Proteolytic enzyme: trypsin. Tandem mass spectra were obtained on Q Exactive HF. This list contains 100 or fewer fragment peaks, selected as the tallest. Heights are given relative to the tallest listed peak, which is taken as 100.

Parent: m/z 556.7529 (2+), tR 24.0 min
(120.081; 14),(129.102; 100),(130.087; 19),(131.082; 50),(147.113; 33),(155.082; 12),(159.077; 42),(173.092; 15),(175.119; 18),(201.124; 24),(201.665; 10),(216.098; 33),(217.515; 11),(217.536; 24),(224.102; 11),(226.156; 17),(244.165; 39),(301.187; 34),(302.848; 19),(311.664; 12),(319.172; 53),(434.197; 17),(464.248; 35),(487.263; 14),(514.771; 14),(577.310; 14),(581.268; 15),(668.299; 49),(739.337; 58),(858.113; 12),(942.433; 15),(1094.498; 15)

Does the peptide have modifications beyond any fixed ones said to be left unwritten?
The answer is no.

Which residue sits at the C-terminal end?
R, that is, arginine.

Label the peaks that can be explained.
175.12 y1 +R
319.17 y3 +SG
434.20 y4 +D
581.27 y5 +F
668.30 y6 +S
739.34 y7 +A
159.08 b2 +SA
131.08 a2
120.08 imm(F)

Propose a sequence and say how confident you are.
SASQASFDSGR
Confidence: confident
Not ruled out: none in contention

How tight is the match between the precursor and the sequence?
By calculation the m/z is 556.7520, which means an error of +1.6 ppm.